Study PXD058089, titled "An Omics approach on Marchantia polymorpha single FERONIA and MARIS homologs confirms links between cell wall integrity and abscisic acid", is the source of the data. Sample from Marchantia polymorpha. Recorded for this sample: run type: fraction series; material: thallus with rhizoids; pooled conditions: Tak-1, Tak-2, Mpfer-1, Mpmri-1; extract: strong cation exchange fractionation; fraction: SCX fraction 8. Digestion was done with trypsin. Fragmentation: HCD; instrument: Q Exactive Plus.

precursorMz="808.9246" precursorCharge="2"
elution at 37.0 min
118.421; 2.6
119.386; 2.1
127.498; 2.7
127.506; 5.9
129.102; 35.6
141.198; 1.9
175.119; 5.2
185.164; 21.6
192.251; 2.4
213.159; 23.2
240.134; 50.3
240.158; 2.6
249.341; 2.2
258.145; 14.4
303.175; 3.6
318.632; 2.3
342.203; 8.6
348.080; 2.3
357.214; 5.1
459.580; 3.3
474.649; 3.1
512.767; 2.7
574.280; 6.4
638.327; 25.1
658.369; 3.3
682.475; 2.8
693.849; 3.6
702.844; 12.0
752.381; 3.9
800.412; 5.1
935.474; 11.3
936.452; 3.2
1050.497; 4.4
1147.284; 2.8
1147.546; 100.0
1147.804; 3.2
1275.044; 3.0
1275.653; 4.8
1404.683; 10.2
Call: IVEKPDNYNQIQR - 99%
Modifications: none; Molecular formula: C70H113N21O23; Monoisotopic mass: 1615.8318 Da; Mass error: +1.7 ppm; Matched intensity: 79%; Protein match: Light-independent protochlorophyllide reductase subunit N (chlN, P26156); Taxon: Marchantia polymorpha; Precursor neutral mass: 1615.835 Da
Fragment annotation: y9 (1147.55), internal EK-H2O (240.13), y10^2 (638.33), b2 (213.16), a2 (185.16), internal EK (258.15), y11^2 (702.84), y7 (935.47), y11 (1404.68), b3 (342.20), y9^2 (574.28), y1 (175.12), internal VEK (357.21), precursor-NH3^2 (800.41), y10 (1275.65), y8 (1050.50), y12^2 (752.38), y2 (303.18), y11-H2O^2 (693.85), y5 (658.37)